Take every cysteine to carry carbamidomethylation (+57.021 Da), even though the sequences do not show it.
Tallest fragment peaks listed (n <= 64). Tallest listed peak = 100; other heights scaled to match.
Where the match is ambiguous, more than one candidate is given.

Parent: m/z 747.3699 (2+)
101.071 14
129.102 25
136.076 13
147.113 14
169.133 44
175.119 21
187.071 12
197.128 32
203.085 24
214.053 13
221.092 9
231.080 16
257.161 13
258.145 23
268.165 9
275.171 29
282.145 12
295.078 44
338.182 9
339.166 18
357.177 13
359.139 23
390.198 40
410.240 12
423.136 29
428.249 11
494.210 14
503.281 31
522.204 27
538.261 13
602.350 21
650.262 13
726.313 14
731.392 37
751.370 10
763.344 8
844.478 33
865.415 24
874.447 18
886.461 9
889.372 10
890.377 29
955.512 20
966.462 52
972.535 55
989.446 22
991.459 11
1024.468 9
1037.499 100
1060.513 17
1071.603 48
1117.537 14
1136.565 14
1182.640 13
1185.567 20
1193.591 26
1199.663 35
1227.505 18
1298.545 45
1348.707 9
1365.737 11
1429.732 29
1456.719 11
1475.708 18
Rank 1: M[+15.9949]M[+15.9949]QVQIEVIDQK (99%)
Mass error: -0.9 ppm
Intensity explained: 45%
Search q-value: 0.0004
Source protein: Protein SAD1/UNC-84 domain protein 1 (LOC107825682, A0A1S4D452)
Measured neutral mass: 1492.725 Da
Marked peaks:
m/z 101.07: Q immonium
m/z 129.10: y1-H2O
m/z 147.11: y1
m/z 231.08: b2-CH4SO
m/z 257.16: y2-H2O
m/z 258.15: y2-NH3
m/z 275.17: y2
m/z 295.08: b2
m/z 357.18: int IDQ
m/z 359.14: b3-CH4SO
m/z 390.20: y3
m/z 423.14: b3
m/z 494.21: a4
m/z 503.28: y4
m/z 522.20: b4
m/z 602.35: y5
m/z 650.26: b5
m/z 731.39: y6
m/z 763.34: b6
m/z 844.48: y7
m/z 955.51: y8-NH3
m/z 972.54: y8
m/z 991.46: b8
m/z 1071.60: y9
m/z 1182.64: y10-NH3
m/z 1199.66: y10

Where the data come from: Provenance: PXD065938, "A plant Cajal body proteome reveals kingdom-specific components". The analysed material came from Nicotiana benthamiana. Experimental condition: material: leaf nuclear fractions and isolated Cajal bodies; extract: fluorescence-activated sorted nuclei and particles, crosslink reversed; method: label-free, Orbitrap Exploris 480, top20 HCD; pooled peak list. The digest was prepared with trypsin. Fragments with a clear isotope pattern were recalculated as singly charged ions.